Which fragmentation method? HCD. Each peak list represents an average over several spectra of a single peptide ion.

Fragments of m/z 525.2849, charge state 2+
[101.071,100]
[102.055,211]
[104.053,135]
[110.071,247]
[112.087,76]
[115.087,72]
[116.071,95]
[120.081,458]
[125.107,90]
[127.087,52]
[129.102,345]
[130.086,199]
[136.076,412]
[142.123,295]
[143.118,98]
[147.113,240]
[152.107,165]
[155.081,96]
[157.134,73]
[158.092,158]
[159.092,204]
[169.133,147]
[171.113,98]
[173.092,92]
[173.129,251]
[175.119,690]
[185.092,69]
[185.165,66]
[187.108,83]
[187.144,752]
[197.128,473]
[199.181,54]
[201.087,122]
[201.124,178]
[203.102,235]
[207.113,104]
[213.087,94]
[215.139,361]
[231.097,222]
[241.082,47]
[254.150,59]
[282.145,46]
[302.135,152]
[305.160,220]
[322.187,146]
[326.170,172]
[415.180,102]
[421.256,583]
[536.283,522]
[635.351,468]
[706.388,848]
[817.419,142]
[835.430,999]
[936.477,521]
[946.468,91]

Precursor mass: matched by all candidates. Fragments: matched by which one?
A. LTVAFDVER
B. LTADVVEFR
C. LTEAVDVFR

Option C. b and y ions matched in the spectrum: 4 for A, 5 for B and 9 for C.

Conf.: 99%
Assignments:
imm. E: 102.055
imm. R-NH3: 112.087
imm. F: 120.081
internal AV-CO: 143.118
y1-NH3: 158.092
internal AV: 171.113
internal EA-CO: 173.092
y1: 175.119
a2: 187.144
b2-H2O: 197.128
internal EA: 201.087
internal TE-CO: 203.102
internal TE-H2O: 213.087
b2: 215.139
internal TE: 231.097
internal TEA: 302.135
y2-NH3: 305.160
y2: 322.187
b3-H2O: 326.170
internal EAVD: 415.180
y3: 421.256
y4: 536.283
y5: 635.351
y6: 706.388
y7-H2O: 817.419
y7: 835.430
y8: 936.477